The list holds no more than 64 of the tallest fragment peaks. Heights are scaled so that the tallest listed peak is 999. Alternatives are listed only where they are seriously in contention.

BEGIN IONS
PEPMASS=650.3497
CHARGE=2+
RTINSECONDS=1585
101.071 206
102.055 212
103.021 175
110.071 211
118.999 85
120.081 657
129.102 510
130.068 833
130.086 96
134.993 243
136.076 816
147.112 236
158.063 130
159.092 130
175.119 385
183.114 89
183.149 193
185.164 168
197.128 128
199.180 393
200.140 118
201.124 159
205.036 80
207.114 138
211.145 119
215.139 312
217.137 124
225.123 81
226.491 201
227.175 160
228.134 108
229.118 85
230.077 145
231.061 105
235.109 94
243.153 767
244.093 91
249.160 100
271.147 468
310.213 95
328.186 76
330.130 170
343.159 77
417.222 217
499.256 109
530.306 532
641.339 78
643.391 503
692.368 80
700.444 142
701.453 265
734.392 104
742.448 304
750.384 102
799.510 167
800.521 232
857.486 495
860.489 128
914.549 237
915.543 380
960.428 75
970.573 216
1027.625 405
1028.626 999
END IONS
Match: DDVLDVILNQR 99%
Calculated mass: 1298.6830 Da; Mass error: +1.4 ppm; Matched intensity: 19%; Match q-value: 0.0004; Protein match: DNA replication licensing factor MCM7 (MCM7, P38132); Protein positions: 136-146; Observed mass: 1298.685 Da
Identified fragments: 175.119 (y1), 417.222 (y3), 530.306 (y4), 643.391 (y5), 857.486 (y7), 970.573 (y8), 231.061 (b2), 330.130 (b3), 641.339 (prec-18^2+), 101.071 (Imm-Q)

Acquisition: The material is from Saccharomyces cerevisiae. Sample conditions: strain: W303 background; material: cell extract immunoprecipitate; time: mid S-phase; extract: IgG immunoprecipitation, gel lane cut into 40 slices. Proteins were subjected to digestion with trypsin. Data were collected on Orbitrap Exploris 480.